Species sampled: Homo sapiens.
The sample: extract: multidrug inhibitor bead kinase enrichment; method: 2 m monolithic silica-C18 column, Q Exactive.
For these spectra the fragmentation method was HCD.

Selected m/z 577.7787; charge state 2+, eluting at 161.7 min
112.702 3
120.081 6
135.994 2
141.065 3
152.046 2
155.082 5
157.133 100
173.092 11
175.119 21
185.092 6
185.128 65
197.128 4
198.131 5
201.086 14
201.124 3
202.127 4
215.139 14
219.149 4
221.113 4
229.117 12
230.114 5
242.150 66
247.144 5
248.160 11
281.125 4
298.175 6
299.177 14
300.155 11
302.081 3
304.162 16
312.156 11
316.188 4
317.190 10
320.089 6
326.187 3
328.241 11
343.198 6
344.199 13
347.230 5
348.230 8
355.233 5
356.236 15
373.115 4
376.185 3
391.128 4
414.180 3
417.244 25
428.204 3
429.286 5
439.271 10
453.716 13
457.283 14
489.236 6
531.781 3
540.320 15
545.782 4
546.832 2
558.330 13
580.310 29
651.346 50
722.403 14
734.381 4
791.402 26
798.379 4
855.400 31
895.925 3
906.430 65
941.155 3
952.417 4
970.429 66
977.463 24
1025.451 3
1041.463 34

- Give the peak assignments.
  175.119 is y1; 304.162 is y2; 417.244 is y3; 580.310 is y4; 651.346 is y5; 798.379 is y6; 855.400 is y7; 428.204 is y7^2; 970.429 is y8; 1041.463 is y9; 185.128 is b2; 300.155 is b3; 734.381 is y6-64; 791.402 is y7-64; 906.430 is y8-64; 952.417 is y8-18; 977.463 is y9-64; 157.133 is a2; 545.782 is precursor-64^2; 320.089 is internal DGM[Oxidation]; 391.128 is internal ADGM[Oxidation]

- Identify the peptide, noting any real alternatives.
  IADGM[Oxidation]AYIER
Confidence: almost certain

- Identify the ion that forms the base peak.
  m/z: 157.133 | Ion: a2 | Description: the first 2 residues (IA), charge 1+, minus CO

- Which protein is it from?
  Tyrosine-protein kinase Yes (YES1, P07947), residues 380 to 389.

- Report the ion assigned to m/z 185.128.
  Assignment for m/z 185.128: b2, i.e. the first 2 residues (IA), charge 1+.

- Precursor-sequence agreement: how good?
  m/z calculated: 577.7792. Resulting error: -0.8 ppm.